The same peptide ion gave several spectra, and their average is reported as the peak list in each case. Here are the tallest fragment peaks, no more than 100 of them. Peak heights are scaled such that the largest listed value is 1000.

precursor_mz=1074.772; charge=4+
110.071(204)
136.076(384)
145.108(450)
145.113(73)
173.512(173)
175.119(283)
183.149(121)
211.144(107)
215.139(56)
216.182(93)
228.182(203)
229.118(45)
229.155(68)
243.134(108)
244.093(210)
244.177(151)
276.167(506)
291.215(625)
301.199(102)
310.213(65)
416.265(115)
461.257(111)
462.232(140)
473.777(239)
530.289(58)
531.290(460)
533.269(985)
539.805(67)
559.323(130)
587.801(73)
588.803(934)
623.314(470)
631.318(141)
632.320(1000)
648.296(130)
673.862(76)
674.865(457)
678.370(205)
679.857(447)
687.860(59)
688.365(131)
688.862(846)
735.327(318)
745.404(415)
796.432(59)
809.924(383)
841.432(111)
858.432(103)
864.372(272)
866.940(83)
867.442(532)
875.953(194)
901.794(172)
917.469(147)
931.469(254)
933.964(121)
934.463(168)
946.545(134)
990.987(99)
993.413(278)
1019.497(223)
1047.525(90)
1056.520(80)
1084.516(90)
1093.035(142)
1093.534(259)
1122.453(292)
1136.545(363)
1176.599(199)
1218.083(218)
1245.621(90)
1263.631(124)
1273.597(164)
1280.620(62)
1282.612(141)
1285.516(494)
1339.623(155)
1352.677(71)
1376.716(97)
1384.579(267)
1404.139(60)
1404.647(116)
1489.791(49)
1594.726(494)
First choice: [+144.1021]-VTDVK[+144.1021]DDDSLLEDQYSFGNK[+144.1021]PIVYEEESDAGETR, 0.99
Mods: an iTRAQ 4-plex tag on the N-terminus, an iTRAQ 4-plex tag on K5 and an iTRAQ 4-plex tag on K20
Formula: C177[13C]9H287N44[15N]3O69
Matched intensity: 79%
Assignments:
136.076 → Y immonium
145.108 → intact tag
175.119 → y1
183.149 → internal-PI-CO
211.144 → internal-PI
215.139 → internal-LE-CO
216.182 → a1
243.134 → internal-LE
244.093 → internal-DQ
244.177 → b1
276.167 → y2
310.213 → internal-PIV
416.265 → b5++
462.232 → y4
473.777 → b6++
531.290 → b7++
533.269 → y5
559.323 → b4
588.803 → b8++
623.314 → b9-H2O++
632.320 → b9++
648.296 → y6
679.857 → b10-H2O++
688.862 → b10++
735.327 → y7
745.404 → b11++
809.924 → b12++
858.432 → b13-H2O++
864.372 → y8
867.442 → b13++
931.469 → b14++
933.964 → y15++
934.463 → y15++ iso1
946.545 → b6
990.987 → y16++
993.413 → y9
1019.497 → y17++
1056.520 → b16++
1084.516 → y18-NH3++
1093.035 → y18++
1093.534 → y18++ iso1
1122.453 → y10
1136.545 → y19++
1176.599 → b8
1218.083 → y20++
1245.621 → b9-H2O
1263.631 → b9
1273.597 → y21-NH3++
1285.516 → y11
1339.623 → y22++
1376.716 → b10
1384.579 → y12
1404.139 → y23++
1404.647 → y23++ iso1
1489.791 → b11
1594.726 → y14

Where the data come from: The specimen is from Plasmodium falciparum. Fragmented using HCD.